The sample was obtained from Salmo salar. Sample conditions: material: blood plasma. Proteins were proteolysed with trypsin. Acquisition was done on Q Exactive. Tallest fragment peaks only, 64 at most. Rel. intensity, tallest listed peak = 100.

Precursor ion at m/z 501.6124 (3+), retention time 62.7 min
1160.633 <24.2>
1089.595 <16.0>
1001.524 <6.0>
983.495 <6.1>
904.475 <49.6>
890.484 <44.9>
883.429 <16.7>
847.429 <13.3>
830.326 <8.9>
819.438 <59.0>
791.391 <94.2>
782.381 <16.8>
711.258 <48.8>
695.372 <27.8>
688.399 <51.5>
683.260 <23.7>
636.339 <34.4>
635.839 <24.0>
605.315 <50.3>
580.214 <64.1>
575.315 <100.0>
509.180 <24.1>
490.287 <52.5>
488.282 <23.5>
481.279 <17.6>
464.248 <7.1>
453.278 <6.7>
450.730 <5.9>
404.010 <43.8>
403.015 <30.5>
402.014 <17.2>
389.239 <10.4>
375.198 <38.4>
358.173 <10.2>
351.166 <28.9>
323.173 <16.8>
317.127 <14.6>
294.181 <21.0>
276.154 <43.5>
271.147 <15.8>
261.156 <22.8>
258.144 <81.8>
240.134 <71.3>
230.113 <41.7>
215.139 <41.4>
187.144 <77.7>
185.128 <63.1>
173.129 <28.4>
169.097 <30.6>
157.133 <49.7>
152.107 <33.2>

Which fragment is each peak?
y2 +EK 276.154
y3 +I 389.239
y4 +T 490.287
y5 +D 605.315
y6 +W 791.391
y7 +I 904.475
y8 +K(+57.02) 1089.595
y9 +A 1160.633
y11^2 +TQ 695.372
b2 +LT 215.139
y2-H2O 258.144
y10-H2O^2 635.839
y10-NH3^2 636.339
a2 187.144

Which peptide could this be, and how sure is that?
LTQAK(+57.02)IWDTIEK (confidence 90%)

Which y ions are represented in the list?
y2, y3, y4, y5, y6, y7, y8, y9 and y11.

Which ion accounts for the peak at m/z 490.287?
For m/z 490.287, the assignment is y4: the last 4 residues (TIEK), charge 1+.

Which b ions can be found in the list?
b2.